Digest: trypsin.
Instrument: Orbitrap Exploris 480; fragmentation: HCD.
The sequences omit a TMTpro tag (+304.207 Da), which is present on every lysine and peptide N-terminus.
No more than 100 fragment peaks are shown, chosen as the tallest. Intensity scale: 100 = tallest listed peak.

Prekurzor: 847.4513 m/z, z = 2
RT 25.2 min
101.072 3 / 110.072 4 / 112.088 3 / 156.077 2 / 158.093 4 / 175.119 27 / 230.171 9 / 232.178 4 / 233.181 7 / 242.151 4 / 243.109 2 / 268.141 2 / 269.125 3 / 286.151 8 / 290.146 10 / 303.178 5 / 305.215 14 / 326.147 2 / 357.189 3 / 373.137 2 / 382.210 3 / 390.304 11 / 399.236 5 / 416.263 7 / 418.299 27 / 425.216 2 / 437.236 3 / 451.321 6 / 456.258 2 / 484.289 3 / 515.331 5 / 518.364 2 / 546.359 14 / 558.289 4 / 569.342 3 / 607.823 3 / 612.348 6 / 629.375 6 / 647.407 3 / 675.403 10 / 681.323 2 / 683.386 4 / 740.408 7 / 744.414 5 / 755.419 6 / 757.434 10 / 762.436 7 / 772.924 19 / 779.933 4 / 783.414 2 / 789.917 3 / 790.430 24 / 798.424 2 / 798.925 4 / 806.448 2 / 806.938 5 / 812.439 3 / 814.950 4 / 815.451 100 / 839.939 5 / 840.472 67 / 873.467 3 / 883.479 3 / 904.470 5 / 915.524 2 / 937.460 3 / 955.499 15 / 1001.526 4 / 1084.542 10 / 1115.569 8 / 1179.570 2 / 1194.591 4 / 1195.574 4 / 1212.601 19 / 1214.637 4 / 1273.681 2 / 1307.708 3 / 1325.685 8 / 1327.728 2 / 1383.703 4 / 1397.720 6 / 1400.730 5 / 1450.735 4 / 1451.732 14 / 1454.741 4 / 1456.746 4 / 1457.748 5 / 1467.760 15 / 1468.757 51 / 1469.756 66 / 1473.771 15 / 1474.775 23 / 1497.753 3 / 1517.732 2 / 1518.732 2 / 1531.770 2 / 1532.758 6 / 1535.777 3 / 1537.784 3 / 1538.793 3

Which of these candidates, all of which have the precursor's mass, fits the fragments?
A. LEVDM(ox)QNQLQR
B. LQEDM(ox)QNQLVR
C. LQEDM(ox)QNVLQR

LQEDM(ox)QNVLQR, option C. Looking at matched b and y ions, we get 4 for A, 11 for B and 13 for C.

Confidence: confident
Peak annotations: 815.451: precursor-CH4SO++ | 840.472: y7-CH4SO | 175.119: y1 | 418.299: b1 | 790.430: b4 | 1212.601: y10-CH4SO | 955.499: y8-CH4SO | 305.215: cleaved tag | 546.359: b2 | 390.304: a1 | 1084.542: y9-CH4SO | 757.434: y6 | 675.403: b3 | 1115.569: b7-CH4SO | 286.151: y2-NH3 | 740.408: y6-NH3 | 762.436: a4 | 416.263: y3 | 629.375: y5 | 612.348: y5-NH3 | 904.470: y7 | 399.236: y3-NH3 | 515.331: y4 | 303.178: y2 | 1214.637: b8-CH4SO | 1001.526: b6-CH4SO | 158.093: y1-NH3 | 647.407: a3 | 873.467: b5-CH4SO | 112.088: Imm-R-NH3 | 101.072: Imm-Q | 937.460: b5 | 1179.570: b7 | 1327.728: b9-CH4SO | 373.137: QED internal | 518.364: a2